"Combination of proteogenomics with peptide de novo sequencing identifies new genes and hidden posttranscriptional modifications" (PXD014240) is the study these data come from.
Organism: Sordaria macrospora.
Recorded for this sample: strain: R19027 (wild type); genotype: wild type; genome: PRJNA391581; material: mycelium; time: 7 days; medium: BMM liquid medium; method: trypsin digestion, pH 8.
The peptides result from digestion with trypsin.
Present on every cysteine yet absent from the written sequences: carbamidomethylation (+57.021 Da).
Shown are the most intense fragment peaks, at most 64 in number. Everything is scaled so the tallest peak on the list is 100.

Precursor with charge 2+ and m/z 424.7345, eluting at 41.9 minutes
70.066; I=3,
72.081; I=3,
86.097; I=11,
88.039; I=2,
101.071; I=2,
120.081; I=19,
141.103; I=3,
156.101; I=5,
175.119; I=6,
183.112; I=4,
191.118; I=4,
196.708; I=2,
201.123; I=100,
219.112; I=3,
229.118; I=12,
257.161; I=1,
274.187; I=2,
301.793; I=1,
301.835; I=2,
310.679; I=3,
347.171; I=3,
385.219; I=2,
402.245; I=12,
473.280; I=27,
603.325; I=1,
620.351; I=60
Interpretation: DIFAQVR [99%]
Modified residues: none; Formula: C38H61N11O11; Error: -0.9 ppm; Matched intensity: 93%; From protein: Alpha-aminoadipate reductase (SMACR_01210, A0A8S8ZNX2); Residues: 177-183
Annotation: 72.081 (imm. V) | 86.097 (imm. L/I) | 88.039 (a1) | 101.071 (imm. Q) | 120.081 (imm. F) | 175.119 (y1) | 191.118 (int(FA-CO)) | 201.123 (a2) | 219.112 (int(FA)) | 229.118 (b2) | 257.161 (y2-NH3) | 274.187 (y2) | 310.679 (y5²⁺) | 347.171 (int(FAQ)) | 385.219 (y3-NH3) | 402.245 (y3) | 473.280 (y4) | 603.325 (y5-NH3) | 620.351 (y5)